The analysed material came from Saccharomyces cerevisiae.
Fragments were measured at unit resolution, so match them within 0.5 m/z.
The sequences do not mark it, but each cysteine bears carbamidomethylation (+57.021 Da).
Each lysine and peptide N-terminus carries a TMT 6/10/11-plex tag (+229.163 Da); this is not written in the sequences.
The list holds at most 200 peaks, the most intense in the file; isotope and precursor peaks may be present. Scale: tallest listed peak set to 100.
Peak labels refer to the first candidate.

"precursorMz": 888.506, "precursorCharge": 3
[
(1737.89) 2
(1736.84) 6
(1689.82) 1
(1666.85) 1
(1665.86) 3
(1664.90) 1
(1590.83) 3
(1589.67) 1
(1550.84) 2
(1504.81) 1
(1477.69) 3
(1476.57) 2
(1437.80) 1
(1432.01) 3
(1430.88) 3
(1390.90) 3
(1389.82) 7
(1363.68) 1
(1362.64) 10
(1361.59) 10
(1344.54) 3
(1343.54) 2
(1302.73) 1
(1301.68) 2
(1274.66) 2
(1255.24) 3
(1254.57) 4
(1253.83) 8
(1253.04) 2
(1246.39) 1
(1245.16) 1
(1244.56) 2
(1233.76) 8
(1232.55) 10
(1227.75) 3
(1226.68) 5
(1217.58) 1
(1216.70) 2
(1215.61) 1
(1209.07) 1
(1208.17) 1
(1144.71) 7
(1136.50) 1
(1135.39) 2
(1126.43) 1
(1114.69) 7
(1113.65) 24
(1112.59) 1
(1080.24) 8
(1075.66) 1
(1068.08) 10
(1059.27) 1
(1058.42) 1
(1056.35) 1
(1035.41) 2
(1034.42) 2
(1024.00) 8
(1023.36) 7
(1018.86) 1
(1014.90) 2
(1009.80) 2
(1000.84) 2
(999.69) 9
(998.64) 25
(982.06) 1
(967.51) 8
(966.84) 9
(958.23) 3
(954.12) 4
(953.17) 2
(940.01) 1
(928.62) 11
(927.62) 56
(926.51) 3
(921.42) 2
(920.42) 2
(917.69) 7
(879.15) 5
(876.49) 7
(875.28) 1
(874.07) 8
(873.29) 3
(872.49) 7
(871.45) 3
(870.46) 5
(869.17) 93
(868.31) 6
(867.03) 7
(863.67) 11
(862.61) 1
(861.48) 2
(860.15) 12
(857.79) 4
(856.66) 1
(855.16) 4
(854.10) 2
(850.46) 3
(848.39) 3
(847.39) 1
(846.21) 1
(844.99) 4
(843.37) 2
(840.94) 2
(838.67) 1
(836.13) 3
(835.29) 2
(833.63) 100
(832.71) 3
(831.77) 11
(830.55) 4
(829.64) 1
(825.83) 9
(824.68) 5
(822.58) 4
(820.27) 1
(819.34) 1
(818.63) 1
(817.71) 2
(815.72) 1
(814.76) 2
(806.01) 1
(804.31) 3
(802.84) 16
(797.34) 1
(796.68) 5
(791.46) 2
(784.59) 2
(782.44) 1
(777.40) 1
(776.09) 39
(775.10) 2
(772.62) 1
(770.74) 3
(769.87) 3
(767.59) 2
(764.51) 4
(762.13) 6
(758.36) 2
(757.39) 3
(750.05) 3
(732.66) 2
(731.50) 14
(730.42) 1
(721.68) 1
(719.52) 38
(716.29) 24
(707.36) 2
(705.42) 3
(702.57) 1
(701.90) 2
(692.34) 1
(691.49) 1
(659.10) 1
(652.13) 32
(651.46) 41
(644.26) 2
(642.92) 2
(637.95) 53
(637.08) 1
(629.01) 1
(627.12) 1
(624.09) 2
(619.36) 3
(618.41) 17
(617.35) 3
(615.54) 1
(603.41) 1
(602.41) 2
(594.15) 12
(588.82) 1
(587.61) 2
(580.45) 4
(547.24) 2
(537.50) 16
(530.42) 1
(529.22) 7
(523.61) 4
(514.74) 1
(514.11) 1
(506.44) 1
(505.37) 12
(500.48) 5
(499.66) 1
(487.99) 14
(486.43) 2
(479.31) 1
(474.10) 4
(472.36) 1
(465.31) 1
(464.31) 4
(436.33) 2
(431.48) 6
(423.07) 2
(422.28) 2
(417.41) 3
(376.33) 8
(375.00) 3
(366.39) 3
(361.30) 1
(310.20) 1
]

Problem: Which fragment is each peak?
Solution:
376.33 y1 +K
505.37 y2 +E
618.41 y3 +L
731.50 y4 +L
830.55 y5 +V
927.62 y6 +P
464.31 y6²⁺
998.64 y7 +A
1113.65 y8 +D
1226.68 y9 +I
1389.82 y10 +Y
637.95 b7²⁺
719.52 b8²⁺ +Y
776.09 b9²⁺ +I
1665.86 b10 +D
833.63 b10²⁺
1736.84 b11 +A
869.17 b11²⁺
917.69 b12²⁺ +P
966.84 b13²⁺ +V
1080.24 b15²⁺ +LL
1144.71 b16²⁺ +E
860.15 b11-H2O²⁺
506.44 y2+i
619.36 y3+i
732.66 y4+i
928.62 y6+i
1114.69 y8+i
1227.75 y9+i
1390.90 y10+i
1666.85 b10+i
1737.89 b11+i

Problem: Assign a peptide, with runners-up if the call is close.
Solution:
#1 KANVQCDYIDAPVLLEK - confident

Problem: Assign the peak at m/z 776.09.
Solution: m/z 776.09: b9²⁺, the first 9 residues (KANVQCDYI), charge 2+.

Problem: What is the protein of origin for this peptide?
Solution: Family of serine hydrolases 1 (FSH1, P38777), residues 34 to 50.

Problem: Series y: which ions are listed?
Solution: y1, y2, y3, y4, y5, y6, y7, y8, y9 and y10.